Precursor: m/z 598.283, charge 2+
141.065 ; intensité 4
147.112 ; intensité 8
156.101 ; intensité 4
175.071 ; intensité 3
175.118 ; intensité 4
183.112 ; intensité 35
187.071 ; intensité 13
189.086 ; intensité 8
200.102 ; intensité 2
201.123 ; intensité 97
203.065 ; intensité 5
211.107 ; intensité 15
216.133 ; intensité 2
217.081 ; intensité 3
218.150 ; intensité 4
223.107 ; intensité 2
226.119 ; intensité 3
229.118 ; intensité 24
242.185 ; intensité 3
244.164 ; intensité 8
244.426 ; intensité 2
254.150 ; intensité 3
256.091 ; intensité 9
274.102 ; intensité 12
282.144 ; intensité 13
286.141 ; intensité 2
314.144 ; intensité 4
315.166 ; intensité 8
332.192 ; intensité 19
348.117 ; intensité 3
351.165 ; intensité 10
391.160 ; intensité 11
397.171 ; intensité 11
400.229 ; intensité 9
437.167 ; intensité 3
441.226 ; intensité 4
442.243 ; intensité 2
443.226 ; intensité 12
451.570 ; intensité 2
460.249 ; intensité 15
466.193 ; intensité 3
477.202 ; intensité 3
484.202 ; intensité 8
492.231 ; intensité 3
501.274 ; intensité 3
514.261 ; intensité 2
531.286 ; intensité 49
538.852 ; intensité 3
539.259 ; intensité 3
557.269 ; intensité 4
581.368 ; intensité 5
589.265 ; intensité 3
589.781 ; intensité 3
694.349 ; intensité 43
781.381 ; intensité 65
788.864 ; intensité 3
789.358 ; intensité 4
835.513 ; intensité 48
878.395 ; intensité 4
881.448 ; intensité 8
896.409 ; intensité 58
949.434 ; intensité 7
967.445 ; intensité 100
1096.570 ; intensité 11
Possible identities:
#1 EVADSYAQNAK (99%)
Molecular formula: C50H78N14O20 | Explained intensity: 73% | Species: Homo sapiens | Neutral mass: 1194.551 Da | Residues the ladder does not order: E1-V2
What each peak is:
147.112 → y1
175.071 → DS-CO internal
187.071 → AD internal
200.102 → AQ internal
201.123 → a2
203.065 → DS internal
211.107 → b2-H2O
218.150 → y2
229.118 → b2
256.091 → ADS-H2O internal
274.102 → ADS internal
282.144 → b3-H2O
286.141 → VAD internal
314.144 → AQN internal
315.166 → y3-NH3
332.192 → y3
397.171 → b4-H2O
437.167 → ADSY internal
442.243 → y4-H2O
443.226 → y4-NH3
460.249 → y4
484.202 → b5-H2O
514.261 → y5-NH3
531.286 → y5
694.349 → y6
781.381 → y7
878.395 → y8-H2O
896.409 → y8
949.434 → y9-H2O
967.445 → y9

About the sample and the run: Source species: Homo sapiens. The study develops a BioID proximity-labelling design for endogenous p53 in which a T2A-BirA* module is knocked into the TP53 locus and a base editor converts T2A cleavage into a p53-BirA* fusion, giving isogenic control and bait populations. Endogenous-design samples are compared with forced overexpression of p53-BirA* and parental controls by label-free quantification after doxorubicin treatment, in biological triplicate. The sample: strain: HCT116; material: cells; treatment: doxorubicin and biotin; dose: doxorubicin 1 µM; biotin 50 µM; time: 24 h; medium: McCoy's 5A with dialyzed FBS; extract: streptavidin enrichment of biotinylated proteins. For digestion, trypsin was used. Which instrument? Q Exactive. These are deconvoluted peaks, so an ion of higher charge, the precursor included, can appear at its 1+ m/z.